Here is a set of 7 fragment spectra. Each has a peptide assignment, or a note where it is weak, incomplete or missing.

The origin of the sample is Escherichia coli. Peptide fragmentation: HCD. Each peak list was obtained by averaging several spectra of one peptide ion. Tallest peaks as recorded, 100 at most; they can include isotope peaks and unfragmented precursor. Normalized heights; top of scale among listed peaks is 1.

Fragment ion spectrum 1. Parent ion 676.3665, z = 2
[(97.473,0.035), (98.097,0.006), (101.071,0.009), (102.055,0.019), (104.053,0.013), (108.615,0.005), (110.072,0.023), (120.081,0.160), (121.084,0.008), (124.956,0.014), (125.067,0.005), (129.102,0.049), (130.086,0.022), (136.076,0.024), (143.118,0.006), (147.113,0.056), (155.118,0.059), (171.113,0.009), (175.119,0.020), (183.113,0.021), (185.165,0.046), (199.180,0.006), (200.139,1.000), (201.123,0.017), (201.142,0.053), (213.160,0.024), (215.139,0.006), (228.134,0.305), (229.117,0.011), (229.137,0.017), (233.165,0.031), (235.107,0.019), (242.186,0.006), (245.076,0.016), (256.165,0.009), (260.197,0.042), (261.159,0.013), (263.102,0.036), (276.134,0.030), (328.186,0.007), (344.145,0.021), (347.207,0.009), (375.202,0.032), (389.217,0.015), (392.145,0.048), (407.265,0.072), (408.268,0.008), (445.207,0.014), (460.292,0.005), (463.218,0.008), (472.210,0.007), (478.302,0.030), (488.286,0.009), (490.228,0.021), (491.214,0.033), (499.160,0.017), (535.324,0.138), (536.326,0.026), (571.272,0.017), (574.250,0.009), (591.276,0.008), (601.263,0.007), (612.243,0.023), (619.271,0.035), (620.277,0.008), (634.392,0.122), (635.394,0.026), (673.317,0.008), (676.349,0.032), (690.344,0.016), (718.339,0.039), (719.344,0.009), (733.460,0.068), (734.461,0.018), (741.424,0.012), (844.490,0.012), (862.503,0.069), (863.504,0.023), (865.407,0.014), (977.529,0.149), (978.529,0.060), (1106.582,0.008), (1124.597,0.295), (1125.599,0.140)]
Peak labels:
  200.14 a2+
  228.13 b2+
  1124.60 y10+
  120.08 Imm-F
  977.53 y9+
  1125.60 y10+ isotope
  535.32 y5+
  634.39 y6+
  407.27 y3+
  862.50 y8+
  733.46 y7+
  978.53 y9+ isotope
  147.11 y1+
  201.14 a2+ isotope
  129.10 y1-H2O+
  392.15 FDE internal
  260.20 y2+
  718.34 b6+
  263.10 FD internal
  619.27 b5+
  491.21 FDEV internal
  375.20 b3+
  233.17 LF-CO internal
  276.13 GAF internal
  478.30 y4+
  635.39 y6+ isotope
  536.33 y5+ isotope
  863.50 y8+ isotope
  130.09 y1-NH3+
  490.23 b4+
  344.15 DEV internal
  102.06 Imm-E
  235.11 FD-CO internal
  734.46 y7+ isotope
  201.12 EV-CO internal
  229.14 b2+ isotope
  690.34 a6+
  245.08 DE internal
  389.22 GAFL internal
  261.16 LF internal
  844.49 y8-H2O+
  229.12 EV internal
  347.21 a3+
  256.17 VVG internal
  719.34 b6+ isotope
  408.27 y3+ isotope
  591.28 a5+
  620.28 b5+ isotope
  1106.58 y10-H2O+
  121.08 Imm-F isotope
  328.19 EVV internal
  601.26 b5-H2O+
  242.19 y2-H2O+
  460.29 y4-H2O+
Peptide: [+57.0215]-GLFDEVVGAFLK (prob. 0.99)
PTMs: carbamidomethylation on the N-terminus
Cleavages seen: 10 of 11
Residues the ladder does not order: G1-L2

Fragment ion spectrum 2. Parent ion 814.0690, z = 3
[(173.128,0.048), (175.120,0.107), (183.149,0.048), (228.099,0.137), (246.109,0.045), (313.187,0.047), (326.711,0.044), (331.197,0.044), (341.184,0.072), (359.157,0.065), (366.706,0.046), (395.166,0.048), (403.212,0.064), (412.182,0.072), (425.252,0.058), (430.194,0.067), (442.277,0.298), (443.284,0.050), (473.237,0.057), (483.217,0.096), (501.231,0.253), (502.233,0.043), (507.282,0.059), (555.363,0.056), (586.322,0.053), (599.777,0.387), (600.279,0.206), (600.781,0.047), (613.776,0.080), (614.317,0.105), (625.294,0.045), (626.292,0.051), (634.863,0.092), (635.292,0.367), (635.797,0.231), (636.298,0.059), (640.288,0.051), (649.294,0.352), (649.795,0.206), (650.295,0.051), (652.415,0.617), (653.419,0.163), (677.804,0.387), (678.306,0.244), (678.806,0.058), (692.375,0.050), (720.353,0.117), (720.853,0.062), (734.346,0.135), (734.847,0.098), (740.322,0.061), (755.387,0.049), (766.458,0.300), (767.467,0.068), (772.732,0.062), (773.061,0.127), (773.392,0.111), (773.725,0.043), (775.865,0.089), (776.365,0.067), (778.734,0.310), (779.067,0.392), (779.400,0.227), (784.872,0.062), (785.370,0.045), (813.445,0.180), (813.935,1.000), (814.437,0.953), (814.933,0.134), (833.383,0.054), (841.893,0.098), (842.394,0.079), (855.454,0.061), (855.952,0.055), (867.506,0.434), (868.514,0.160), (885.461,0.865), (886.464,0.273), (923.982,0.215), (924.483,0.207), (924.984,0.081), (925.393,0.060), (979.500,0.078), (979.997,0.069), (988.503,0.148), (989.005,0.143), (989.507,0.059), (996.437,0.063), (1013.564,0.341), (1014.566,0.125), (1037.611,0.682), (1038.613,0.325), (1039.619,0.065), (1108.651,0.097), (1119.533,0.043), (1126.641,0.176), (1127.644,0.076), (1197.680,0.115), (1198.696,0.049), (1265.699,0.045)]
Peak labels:
  1037.61 y10+
  652.42 y6+
  867.51 y8+
  1038.61 y10+ isotope
  766.46 y7+
  442.28 y4+
  653.42 y6+ isotope
  868.51 y8+ isotope
  228.10 b3-H2O+
  175.12 y1+
  1108.65 y11+
  341.18 b4-H2O+
  767.47 y7+ isotope
  1039.62 y10+ 2nd isotope
  740.32 b7+
  925.39 b9+
  425.25 y4-NH3+
  555.36 y5+
  443.28 y4+ isotope
  625.29 b6+
  246.11 b3+
  326.71 y6++
Peptide: ASSIEHDGQT[+27.9949]MFAGLTNPLPVAR (prob. 0.99)
PTMs: formylation on T10
Cleavages seen: 12 of 22
Residues the ladder does not order: A1-S3, I4-H6, G8-Q9, T10-F12, G14-L15, P20-A22

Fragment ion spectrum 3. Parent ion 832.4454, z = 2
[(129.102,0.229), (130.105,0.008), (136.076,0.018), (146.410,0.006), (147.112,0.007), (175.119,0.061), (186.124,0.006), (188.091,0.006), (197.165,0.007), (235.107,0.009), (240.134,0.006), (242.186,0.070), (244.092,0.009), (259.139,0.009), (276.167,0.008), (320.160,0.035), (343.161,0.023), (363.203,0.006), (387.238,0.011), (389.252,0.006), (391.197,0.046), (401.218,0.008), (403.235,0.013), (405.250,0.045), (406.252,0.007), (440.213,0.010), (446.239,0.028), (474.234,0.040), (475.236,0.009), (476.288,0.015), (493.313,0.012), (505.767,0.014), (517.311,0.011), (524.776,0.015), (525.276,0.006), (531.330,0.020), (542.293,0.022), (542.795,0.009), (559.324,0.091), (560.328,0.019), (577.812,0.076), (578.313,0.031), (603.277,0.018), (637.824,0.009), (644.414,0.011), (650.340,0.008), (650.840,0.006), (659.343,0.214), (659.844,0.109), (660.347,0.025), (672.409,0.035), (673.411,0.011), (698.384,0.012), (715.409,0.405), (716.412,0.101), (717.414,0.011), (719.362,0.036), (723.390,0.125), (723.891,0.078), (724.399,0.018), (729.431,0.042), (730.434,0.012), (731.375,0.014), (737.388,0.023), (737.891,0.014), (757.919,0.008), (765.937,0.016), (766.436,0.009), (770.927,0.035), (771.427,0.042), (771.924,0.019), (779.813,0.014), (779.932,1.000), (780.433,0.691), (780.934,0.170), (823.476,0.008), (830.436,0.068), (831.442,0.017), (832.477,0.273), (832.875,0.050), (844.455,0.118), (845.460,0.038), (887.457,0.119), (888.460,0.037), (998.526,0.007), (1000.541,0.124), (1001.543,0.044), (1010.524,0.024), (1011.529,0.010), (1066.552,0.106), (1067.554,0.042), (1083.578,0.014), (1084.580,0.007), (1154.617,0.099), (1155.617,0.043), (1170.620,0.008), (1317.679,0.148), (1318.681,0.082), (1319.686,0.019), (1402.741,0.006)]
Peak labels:
  715.41 y7+
  1000.54 y10+
  887.46 y9+
  716.41 y7+ isotope
  242.19 b2+
  830.44 y8+
  175.12 y1+
  405.25 b3+
  1001.54 y10+ isotope
  888.46 y9+ isotope
  136.08 Imm-Y
  831.44 y8+ isotope
  476.29 b4+
  698.38 y7-NH3+
  387.24 b3-H2O+
  717.41 y7+ 2nd isotope
  517.31 y5+
  259.14 y2-NH3+
  276.17 y2+
  406.25 b3+ isotope
  363.20 KYA internal
  389.25 y3+
Peptide: IKYAM[+57.0215]IGDPTGALTR (prob. 0.99)
PTMs: carbamidomethylation on M5
Cleavages seen: 11 of 14
Residues the ladder does not order: I1-K2, P9-T10, G11-A12

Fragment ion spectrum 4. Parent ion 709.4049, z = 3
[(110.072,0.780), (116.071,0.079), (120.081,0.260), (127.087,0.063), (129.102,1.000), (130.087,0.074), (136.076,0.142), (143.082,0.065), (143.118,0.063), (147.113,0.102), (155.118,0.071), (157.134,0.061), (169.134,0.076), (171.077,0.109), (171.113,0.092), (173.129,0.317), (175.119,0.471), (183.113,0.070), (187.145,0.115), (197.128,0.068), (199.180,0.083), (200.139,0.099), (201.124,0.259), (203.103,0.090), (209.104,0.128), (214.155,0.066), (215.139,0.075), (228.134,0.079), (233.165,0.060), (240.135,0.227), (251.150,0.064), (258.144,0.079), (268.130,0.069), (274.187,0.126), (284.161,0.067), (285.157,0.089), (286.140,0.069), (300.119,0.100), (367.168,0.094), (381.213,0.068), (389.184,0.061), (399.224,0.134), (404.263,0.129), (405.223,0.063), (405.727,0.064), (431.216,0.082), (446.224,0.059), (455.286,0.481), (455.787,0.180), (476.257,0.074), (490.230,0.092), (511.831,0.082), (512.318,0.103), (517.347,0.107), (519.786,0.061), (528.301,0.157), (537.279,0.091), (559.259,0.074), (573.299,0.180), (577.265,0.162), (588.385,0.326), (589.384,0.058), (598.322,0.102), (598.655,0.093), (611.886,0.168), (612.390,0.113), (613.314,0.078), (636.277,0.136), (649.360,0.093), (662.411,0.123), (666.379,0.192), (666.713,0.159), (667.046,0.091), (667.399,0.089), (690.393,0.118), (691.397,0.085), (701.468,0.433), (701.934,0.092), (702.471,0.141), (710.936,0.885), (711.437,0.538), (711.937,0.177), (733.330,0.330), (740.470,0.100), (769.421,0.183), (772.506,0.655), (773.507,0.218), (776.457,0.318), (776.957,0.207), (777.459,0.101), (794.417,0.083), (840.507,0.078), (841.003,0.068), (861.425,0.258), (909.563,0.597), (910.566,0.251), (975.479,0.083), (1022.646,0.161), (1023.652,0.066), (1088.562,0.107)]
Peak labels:
  110.07 Imm-H
  772.51 y7+
  909.56 y8+
  455.29 y8++
  175.12 y1+
  701.47 y6+
  588.39 y5+
  173.13 a2+
  201.12 b2+
  910.57 y8+ isotope
  773.51 y7+ isotope
  455.79 y8++ isotope
  611.89 y11++
  1022.65 y9+
  702.47 y6+ isotope
  399.22 PTSL internal
  404.26 y3+
  662.41 y12++
  612.39 y11++ isotope
  517.35 y4+
  649.36 PTSLIH internal
  701.93 y13-H2O++
  511.83 y9++
  431.22 b4+
  183.11 b2-H2O+
  268.13 PTS-H2O internal
  286.14 PTS internal
  284.16 b3-H2O+
  1023.65 y9+ isotope
  446.22 STEK internal
  589.38 y5+ isotope
Peptide: ISTEKM[+15.9949]PTSLIHALALTKR (prob. 0.98)
PTMs: oxidation on M6
Cleavages seen: 12 of 18
Residues the ladder does not order: I1-S2, T3-E4, K5-P7, S9-L10, T17-K18

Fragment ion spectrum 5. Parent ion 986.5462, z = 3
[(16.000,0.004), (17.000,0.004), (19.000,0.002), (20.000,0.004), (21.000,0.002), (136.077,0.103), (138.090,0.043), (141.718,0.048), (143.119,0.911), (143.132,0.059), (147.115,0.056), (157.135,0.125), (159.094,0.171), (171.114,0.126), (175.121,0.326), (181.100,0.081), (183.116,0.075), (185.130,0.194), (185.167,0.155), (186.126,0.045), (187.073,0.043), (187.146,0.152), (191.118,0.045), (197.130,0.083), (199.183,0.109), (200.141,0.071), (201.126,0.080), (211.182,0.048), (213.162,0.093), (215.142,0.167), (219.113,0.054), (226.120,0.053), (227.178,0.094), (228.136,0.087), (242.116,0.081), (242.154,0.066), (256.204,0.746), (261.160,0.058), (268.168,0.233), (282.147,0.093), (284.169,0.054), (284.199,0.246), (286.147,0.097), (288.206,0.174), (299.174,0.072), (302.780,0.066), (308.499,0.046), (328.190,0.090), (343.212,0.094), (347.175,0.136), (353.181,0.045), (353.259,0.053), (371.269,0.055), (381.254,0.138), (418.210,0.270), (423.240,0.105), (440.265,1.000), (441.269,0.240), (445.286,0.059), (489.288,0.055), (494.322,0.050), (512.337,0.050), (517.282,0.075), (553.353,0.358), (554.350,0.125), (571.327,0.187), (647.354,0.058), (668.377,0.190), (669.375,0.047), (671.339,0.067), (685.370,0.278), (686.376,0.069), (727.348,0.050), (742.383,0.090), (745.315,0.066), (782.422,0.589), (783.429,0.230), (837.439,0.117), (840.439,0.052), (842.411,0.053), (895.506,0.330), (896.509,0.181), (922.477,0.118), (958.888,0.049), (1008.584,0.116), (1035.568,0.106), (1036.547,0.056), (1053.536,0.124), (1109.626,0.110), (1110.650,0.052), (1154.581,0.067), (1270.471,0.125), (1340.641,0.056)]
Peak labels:
  440.27 y4+
  143.12 a2+
  782.42 y7+
  553.35 y5+
  895.51 y8+
  175.12 y1+
  441.27 y4+ isotope
  783.43 y7+ isotope
  668.38 y6+
  896.51 y8+ isotope
  171.11 b2+
  554.35 y5+ isotope
  1008.58 y9+
  1109.63 y10+
  423.24 y4-NH3+
  343.21 y3+
  669.38 y6+ isotope
Peptide: LGM[+15.9949]RISPETAEPIPRLATLLNDIPPAR (prob. 0.80)

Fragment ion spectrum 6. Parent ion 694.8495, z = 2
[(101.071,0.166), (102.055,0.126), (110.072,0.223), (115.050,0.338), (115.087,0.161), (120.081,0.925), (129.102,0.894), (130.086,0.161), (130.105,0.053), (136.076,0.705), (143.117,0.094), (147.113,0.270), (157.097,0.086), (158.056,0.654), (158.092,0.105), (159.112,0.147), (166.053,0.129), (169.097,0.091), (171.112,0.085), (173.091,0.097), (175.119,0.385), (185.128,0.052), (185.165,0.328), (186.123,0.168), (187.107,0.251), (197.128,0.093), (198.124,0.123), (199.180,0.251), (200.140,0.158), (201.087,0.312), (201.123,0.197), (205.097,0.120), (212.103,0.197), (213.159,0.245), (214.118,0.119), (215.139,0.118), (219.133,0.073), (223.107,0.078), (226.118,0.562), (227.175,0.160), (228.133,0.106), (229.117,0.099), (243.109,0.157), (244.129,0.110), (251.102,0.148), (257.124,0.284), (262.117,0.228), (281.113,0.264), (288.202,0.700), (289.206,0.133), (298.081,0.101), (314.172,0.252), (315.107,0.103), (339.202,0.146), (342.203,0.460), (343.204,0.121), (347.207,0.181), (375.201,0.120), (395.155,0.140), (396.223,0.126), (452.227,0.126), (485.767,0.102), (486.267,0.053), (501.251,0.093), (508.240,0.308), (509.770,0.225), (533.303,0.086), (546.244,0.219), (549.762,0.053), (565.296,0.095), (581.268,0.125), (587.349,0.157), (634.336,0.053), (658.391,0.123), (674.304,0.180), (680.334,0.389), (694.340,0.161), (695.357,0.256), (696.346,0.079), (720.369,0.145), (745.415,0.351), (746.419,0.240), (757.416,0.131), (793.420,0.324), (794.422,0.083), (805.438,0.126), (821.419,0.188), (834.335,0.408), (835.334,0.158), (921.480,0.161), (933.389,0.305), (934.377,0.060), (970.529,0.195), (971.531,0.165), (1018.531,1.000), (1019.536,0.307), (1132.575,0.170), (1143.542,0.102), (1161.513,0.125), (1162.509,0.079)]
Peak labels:
  1018.53 y8+
  136.08 Imm-Y
  158.06 b1+
  342.20 IVE internal
  680.33 y5+
  175.12 y1+
  793.42 y6+
  1019.54 y8+ isotope
  257.12 b2+
  509.77 y8++
  1132.58 y9+
  101.07 Imm-Q
  921.48 y7+
  339.20 PQI internal
  102.06 Imm-E
  452.23 y3+
  581.27 y4+
  343.20 IVE internal isotope
  158.09 y1-NH3+
  501.25 y8-NH3++
  794.42 y6+ isotope
Peptide: [+43.0058]-NVNPQIVENYR (prob. 0.99)
PTMs: carbamylation on the N-terminus
Cleavages seen: 9 of 10
Residues the ladder does not order: N9-Y10

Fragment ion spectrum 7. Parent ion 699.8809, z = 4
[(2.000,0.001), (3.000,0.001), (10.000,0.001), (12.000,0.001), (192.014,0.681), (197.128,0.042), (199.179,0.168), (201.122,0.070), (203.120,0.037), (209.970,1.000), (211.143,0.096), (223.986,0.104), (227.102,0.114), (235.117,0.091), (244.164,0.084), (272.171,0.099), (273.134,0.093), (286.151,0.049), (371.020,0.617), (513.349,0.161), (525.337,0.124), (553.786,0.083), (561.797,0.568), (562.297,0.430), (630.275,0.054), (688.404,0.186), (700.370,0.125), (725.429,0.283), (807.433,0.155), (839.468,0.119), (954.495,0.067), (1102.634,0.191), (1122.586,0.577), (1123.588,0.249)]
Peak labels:
  1122.59 y10+
  561.80 y10++
  562.30 y10++ isotope
  725.43 y6+
  1123.59 y10+ isotope
  1102.63 b10+
  688.40 b6+
  513.35 y4+
  839.47 y7+
  272.17 y2+
  211.14 b2+
  954.50 y8+
Peptide: LPQHVLPLFGLCLGWPADNPDLKPR (prob. 0.90)
PTMs: none
Cleavages seen: 9 of 24
Residues the ladder does not order: L1-P2, Q3-L6, P7-G10, L11-W15, P16-A17, P20-D21, L22-K23, P24-R25